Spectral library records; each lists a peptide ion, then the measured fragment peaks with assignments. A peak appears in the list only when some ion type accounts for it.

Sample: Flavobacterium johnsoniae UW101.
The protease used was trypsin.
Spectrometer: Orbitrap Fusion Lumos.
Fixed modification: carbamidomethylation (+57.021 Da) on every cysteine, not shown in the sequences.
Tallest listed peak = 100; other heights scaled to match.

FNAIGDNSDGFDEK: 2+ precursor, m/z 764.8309
129.102	7	y1-H2O
130.086	5	y1-NH3
147.113	10	y1
157.133	10	int(AI-CO)
158.092	4	int(NA-CO)
185.128	4	int(AI)
186.087	7	int(NA)
230.077	5	int(DN)
234.124	9	a2
245.092	15	b2-NH3
258.145	9	y2-H2O
262.118	100	b2
263.103	3	int(FD)
276.155	11	y2
299.170	4	int(NAI)
315.145	5	b3-H2O
316.129	5	b3-NH3
333.156	78	b3
391.182	9	y3
538.255	3	y4
595.272	27	y5
710.299	9	y6
797.329	15	y7
894.354	4	y8-NH3
911.373	19	y8
1009.377	5	y9-NH3
1026.400	14	y9
1065.410	6	y10-H2O
1083.421	79	y10
1196.505	17	y11
1267.544	10	y12
Confidence in the match: 99%

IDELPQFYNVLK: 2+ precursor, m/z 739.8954
129.101	13	y1-H2O
147.112	13	y1
201.123	21	a2
226.118	23	int(PQ)
229.118	88	b2
245.076	27	int(DE)
260.197	13	y2
330.165	12	a3
358.160	100	b3
373.185	12	int(PQF)
473.307	16	y4
650.293	17	int(PQFYN)
749.359	22	int(PQFYNV)
783.439	19	y6
1008.549	89	y8
Confidence in the match: 99%

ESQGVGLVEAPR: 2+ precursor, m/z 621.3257
175.118	5	y1
186.086	5	int(QG)
189.087	2	a2
199.070	2	b2-H2O
216.097	4	int(SQ)
255.144	6	y2-NH3
272.170	9	y2
273.118	3	int(SQG)
285.156	3	int(QGV)
326.182	4	y3-NH3
327.129	15	b3-H2O
343.208	14	y3
384.150	19	b4-H2O
402.159	3	b4
472.250	17	y4
483.217	3	b5-H2O
504.284	7	y10-H2O^2+
540.240	3	b6-H2O
571.318	27	y5
684.401	10	y6
741.422	100	y7
840.489	11	y8
897.511	46	y9
1025.565	4	y10
Confidence in the match: 99%

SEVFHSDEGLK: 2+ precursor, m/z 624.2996
120.080	19	F immonium
129.102	76	y1-H2O
130.086	21	y1-NH3
147.113	49	y1
189.087	20	a2
217.082	100	b2
316.151	32	b3
317.218	13	y3
393.195	15	y7^2+
446.261	20	y4
466.727	14	y8^2+
516.264	21	y9^2+
561.285	18	y5
648.321	51	y6
785.381	49	y7
932.449	50	y8
1031.509	15	y9
Confidence in the match: 99%

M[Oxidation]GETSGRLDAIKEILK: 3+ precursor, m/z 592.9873
147.112	31	y1
177.068	12	a2
205.063	29	b2
242.185	5	y2-H2O
258.143	5	int(KE)
260.195	21	y2
270.107	19	b3-CH4SO
334.105	19	b3
371.227	8	int(IKE)
373.279	9	y3
407.772	7	y7^2+
484.311	17	y4-H2O
502.322	9	y4
571.654	100	p-CH4SO^3+
586.983	6	p-H2O^3+
587.313	14	p-NH3^3+
628.388	13	y11^2+
630.417	11	y5
671.904	31	y12^2+
702.839	5	b13^2+
703.345	5	b13^2+ 13C
713.418	6	y13-H2O^2+
722.428	77	y13^2+
777.943	6	y14-H2O^2+
786.948	26	y14^2+
814.537	12	y7
815.458	46	y15^2+
899.419	5	b9-CH4SO
963.413	5	b9
1034.450	5	b10
1083.540	7	b11-CH4SO
1147.539	9	b11
Confidence in the match: 99%

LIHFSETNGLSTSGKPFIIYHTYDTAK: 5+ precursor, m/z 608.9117
161.092	19	int(ST-CO)
171.076	12	int(ST-H2O)
172.071	13	int(NG)
186.123	47	int(GK)
189.087	17	int(ST)
199.180	20	a2
217.133	14	int(PF-CO)
245.128	29	int(PF)
251.150	17	int(IH)
273.155	14	int(SGK)
285.134	24	int(HF)
319.197	43	y3
358.212	23	int(PFI)
364.234	65	b3
418.199	18	y7^2+
490.725	12	y8-H2O^2+
499.733	16	y8^2+
500.247	14	b9^2+
511.301	26	b4
517.203	12	int(HTYD)
580.970	27	y15^3+
597.287	24	y5
598.334	18	b5
614.652	15	y16^3+
614.987	24	y16^3+ 13C
643.663	78	y17^3+
698.334	59	y6
700.363	21	y19^3+
709.364	24	b6-H2O
727.376	36	b6
734.876	94	y12^2+
810.411	27	b7-H2O
817.383	13	y7-H2O
818.437	15	y14-H2O^2+
827.433	17	y14^2+
828.427	35	b7
835.394	83	y7
870.951	26	y15^2+
871.450	31	y15^2+ 13C
964.994	21	y17^2+
981.475	19	b9-H2O
998.456	75	y8
999.480	100	b9
1111.539	37	y9
1224.624	12	y10
1225.622	14	y10 13C
1468.740	40	y12
1469.745	45	y12 13C
Confidence in the match: 99%